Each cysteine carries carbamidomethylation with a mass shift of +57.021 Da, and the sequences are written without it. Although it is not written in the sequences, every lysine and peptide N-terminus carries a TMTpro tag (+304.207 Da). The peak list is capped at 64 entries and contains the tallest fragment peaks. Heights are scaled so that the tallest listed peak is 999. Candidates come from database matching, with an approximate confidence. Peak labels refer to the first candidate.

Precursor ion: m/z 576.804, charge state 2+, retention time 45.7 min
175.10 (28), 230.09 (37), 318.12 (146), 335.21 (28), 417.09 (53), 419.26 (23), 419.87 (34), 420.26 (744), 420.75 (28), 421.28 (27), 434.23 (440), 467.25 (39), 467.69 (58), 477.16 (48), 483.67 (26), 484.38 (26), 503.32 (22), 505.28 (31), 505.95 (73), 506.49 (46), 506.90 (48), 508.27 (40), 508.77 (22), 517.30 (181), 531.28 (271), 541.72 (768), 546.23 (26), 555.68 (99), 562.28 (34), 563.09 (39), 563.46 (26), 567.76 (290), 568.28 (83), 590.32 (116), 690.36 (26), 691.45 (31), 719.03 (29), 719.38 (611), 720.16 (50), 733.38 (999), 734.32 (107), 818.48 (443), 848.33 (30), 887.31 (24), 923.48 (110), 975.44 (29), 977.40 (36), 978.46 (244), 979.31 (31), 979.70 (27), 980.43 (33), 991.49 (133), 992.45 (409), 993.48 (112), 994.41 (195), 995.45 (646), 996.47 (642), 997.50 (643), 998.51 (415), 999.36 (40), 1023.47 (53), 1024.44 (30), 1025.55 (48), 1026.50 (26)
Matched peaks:
- y1, 175.10
- y2, 335.21
- y3, 434.23
- y6, 733.38
- b1, 420.26
- b2, 477.16
- b3, 590.32
- b4, 719.38
- b5, 818.48
- b6, 978.46
- y2-NH3, 318.12
- y4-NH3, 546.23
- a3, 562.28
- a4, 691.45
- p-H2O++, 567.76
- y6 13C, 734.32
- b6 13C, 979.31
Sequences that fit:
  DGIEVCR (prob. 0.65)
  DGLEVCR (prob. 0.30)
The sequence fits with Ile and with Leu.

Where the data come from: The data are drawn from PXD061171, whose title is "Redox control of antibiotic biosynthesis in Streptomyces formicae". Sample organism: Streptomyces formicae. Conditions of this sample: material: whole-cell biomass; medium: SFM agar; time: 5 days growth. The protease used was trypsin. Data were collected with CID fragmentation on Orbitrap Eclipse. MS2 resolution: low (0.5 m/z tolerance).